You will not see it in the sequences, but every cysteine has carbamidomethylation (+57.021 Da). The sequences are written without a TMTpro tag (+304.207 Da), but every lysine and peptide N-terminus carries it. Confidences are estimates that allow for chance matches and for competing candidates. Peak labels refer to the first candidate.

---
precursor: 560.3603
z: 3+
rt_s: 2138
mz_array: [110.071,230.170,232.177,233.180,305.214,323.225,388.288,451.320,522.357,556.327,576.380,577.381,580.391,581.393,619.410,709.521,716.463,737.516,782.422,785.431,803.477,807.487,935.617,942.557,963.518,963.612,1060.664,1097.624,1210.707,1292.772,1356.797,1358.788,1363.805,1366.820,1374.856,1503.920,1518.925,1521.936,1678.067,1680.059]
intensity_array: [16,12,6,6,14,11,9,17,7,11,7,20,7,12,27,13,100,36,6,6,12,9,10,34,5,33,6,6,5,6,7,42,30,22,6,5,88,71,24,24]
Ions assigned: y(1) +K at 451.320, y(2) +A at 522.357, y(3) +P at 619.410, y(4) +P at 716.463, y(6) +PE at 942.557, b(1) +K at 737.516, b(3) +PE at 963.612, b(4) +P at 1060.664, a(1) at 709.521, a(3) at 935.617, whole tag at 305.214
Assignment: KPEPPAK
Probability correct: 99%
Modifications: only the fixed ones
Elemental formula: C59[13C]21H134N12[15N]6O19
Calculated mass: 1678.0599 Da
Precursor error: -0.5 ppm
Intensity explained: 38%
Backbone bonds with an ion: 5 of 6
Precursor neutral mass: 1678.059 Da
Order not fixed by the main ion series: P2-E3

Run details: Origin (species): Rattus norvegicus. Experimental condition: material: hippocampus; time: aged (70 weeks old at start); tmt mix: ethanol gavage and water gavage rats; fraction: 11. Digestion of the proteins employed trypsin. The mass spectrometer used for acquisition was Q Exactive HF.